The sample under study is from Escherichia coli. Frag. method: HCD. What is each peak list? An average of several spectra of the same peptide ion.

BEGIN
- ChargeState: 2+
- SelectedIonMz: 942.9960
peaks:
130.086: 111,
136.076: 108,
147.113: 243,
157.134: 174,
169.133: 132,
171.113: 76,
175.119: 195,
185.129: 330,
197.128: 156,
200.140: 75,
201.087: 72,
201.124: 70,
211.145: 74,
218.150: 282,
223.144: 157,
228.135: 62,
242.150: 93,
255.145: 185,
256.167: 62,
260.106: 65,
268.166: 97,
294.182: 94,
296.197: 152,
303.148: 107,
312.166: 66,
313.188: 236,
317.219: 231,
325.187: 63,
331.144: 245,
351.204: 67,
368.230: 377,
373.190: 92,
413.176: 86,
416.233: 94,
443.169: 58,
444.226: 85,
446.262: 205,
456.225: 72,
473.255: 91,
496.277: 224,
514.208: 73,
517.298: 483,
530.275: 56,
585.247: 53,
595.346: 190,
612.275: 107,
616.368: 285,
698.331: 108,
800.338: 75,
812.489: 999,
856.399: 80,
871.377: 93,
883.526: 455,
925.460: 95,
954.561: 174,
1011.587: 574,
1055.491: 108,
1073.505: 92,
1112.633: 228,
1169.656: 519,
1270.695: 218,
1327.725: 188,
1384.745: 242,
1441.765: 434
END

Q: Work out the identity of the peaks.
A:
130.086 y(1)-NH3
147.113 y(1)
157.134 a(2)
169.133 internal-PV-CO
171.113 internal-VA
185.129 b(2)
197.128 internal-PV
200.140 y(2)-H2O
201.087 internal-AE
201.124 y(2)-NH3
218.150 y(2)
256.167 b(3)
260.106 internal-AGM
268.166 internal-APV
296.197 internal-PVV
313.188 b(4)
317.219 y(3)
331.144 internal-AAGM
416.233 a(5)
444.226 b(5)
446.262 y(4)
496.277 internal-PVVAE
517.298 y(5)
595.346 internal-PVVAEV
616.368 y(6)
698.331 b(9)-H2O
812.489 y(8)
856.399 b(11)-H2O
883.526 y(9)
954.561 y(10)
1011.587 y(11)
1055.491 b(14)-H2O
1073.505 b(14)
1112.633 y(12)
1169.656 y(13)
1270.695 y(14)
1327.725 y(15)
1384.745 y(16)
1441.765 y(17)

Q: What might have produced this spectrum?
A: IAAGMGGGTGTGAAPVVAEVAK
Probability correct: 0.99

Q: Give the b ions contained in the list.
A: b2, b3, b4, b5 and b14.